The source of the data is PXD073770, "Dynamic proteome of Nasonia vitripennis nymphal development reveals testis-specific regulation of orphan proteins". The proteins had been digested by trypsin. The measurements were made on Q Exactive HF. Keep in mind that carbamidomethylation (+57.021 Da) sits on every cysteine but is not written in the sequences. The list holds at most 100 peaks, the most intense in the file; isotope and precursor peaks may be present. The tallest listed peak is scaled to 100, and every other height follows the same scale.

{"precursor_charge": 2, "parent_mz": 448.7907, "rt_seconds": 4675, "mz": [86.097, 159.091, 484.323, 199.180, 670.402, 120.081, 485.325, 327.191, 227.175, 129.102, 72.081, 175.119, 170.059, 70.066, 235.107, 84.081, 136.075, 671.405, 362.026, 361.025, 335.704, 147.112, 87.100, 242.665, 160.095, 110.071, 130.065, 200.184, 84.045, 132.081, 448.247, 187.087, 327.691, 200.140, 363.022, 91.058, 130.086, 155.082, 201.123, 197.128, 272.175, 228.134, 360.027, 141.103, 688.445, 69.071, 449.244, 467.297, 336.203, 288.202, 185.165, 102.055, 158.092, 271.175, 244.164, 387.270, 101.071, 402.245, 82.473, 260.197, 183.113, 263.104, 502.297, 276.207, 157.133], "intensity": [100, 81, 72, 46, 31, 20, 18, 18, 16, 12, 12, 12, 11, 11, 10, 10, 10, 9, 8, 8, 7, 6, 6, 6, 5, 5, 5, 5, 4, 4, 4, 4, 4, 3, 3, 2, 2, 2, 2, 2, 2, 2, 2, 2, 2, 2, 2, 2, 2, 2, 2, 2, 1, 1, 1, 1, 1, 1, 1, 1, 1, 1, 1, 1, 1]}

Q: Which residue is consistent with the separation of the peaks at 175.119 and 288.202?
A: The observed gap, 113.083, agrees with the residue mass of leucine or isoleucine (L/I), 113.084.

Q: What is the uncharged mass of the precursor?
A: With 1.00728 as the proton mass, (m/z − 1.00728) × 2 = 895.567 Da.

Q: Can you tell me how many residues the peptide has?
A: Peptide length = 7 residues.

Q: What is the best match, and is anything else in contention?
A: LLWPVIR
Chance of being right: 0.99

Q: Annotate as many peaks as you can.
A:
ion	m/z
imm P	70.066
imm V	72.081
imm L/I	86.097
imm L/I+i	87.100
y1-17	158.092
imm W	159.091
imm W+i	160.095
y1	175.119
internal-PV	197.128
a2	199.180
a2+i	200.184
b2	227.175
y4(2+)	242.665
y2-17	271.175
y2	288.202
y5-17(2+)	327.191
y5-17(2+)+i	327.691
y5(2+)	335.704
y5(2+)+i	336.203
y3	387.270
y4-17	467.297
y4	484.323
y4+i	485.325
y5	670.402
y5+i	671.405

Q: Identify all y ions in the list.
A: y1, y2, y3, y4 and y5.